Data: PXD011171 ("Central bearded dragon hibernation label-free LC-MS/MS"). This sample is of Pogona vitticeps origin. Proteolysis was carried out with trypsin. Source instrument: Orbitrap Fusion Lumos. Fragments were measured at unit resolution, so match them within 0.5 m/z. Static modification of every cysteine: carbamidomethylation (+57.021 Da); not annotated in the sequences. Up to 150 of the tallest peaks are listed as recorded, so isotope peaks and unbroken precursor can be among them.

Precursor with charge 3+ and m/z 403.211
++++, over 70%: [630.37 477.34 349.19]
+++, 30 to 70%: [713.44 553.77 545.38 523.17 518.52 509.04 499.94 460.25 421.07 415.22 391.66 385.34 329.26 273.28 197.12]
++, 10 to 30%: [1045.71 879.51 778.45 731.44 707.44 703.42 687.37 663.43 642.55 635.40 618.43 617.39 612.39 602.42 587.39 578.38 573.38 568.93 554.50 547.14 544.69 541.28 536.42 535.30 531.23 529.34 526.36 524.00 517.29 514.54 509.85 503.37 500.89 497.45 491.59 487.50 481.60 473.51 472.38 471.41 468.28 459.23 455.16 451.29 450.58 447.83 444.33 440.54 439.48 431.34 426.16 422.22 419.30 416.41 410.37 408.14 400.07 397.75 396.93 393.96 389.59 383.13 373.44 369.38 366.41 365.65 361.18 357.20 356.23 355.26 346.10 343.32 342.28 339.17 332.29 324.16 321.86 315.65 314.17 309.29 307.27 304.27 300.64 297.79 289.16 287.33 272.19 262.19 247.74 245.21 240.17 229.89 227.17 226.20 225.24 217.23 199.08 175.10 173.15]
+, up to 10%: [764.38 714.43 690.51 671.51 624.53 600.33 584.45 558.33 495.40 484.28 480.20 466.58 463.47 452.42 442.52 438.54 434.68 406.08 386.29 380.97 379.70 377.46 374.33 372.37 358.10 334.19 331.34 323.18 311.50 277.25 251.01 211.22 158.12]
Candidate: TARPFGTQSSR
Confidence: 0.99
Mods: none; Intensity explained: 26%; Protein: Synaptopodin (SYNPO, A0A6J0UP34); Neutral mass: 1206.611 Da; Residues whose order the peaks leave open: none
Interpreted peaks:
b2 173.15
y1 or y3²⁺ 175.10
y2 262.19
b5²⁺ 287.33
b3 329.26
y3 349.19
y7²⁺ 391.66
y4-NH3 460.25
y4 477.34
b10²⁺ 517.29
y9²⁺ 518.52
y10²⁺ 553.77
b5 573.38
y5 578.38
b6 630.37
y6 635.40
b7-H2O 713.44
b7-H2O M+1 714.43
b7 731.44
y8 879.51